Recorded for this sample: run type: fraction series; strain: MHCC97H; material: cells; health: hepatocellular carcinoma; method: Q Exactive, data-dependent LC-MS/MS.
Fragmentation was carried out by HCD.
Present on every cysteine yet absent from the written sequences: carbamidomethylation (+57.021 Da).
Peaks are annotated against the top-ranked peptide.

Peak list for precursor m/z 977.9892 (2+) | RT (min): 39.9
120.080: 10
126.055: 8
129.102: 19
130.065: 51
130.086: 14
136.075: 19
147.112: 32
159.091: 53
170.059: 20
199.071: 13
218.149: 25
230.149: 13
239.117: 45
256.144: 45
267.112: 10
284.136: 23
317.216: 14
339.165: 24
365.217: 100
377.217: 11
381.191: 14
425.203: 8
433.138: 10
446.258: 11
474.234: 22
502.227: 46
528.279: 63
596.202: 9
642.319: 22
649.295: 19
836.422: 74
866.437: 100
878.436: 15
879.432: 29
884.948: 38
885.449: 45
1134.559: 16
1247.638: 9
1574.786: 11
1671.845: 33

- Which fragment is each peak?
  147.11 → y1
317.22 → y3
446.26 → y4
1134.56 → y12
1247.64 → y13
1574.79 → y16
1671.85 → y17
836.42 → y17 2+
884.95 → y18 2+
284.14 → b2
381.19 → b3
878.44 → b8
129.10 → y1-H2O
130.09 → y1-NH3
256.14 → a2
425.20 → internal PPTE
159.09 → imm. W
885.45 → y18 2+ isotope

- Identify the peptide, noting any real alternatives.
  {"WPPPTELGSSGSALEEGIK": "almost certain"}

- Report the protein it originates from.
  LIM domain and actin-binding protein 1 (LIMA1, Q9UHB6), residues 532 to 550.

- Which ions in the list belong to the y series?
  y1, y3, y4, y12, y13, y16, y17 and y18.

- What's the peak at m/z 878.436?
  Peak at m/z 878.436, assigned b8: the first 8 residues (WPPPTELG), charge 1+.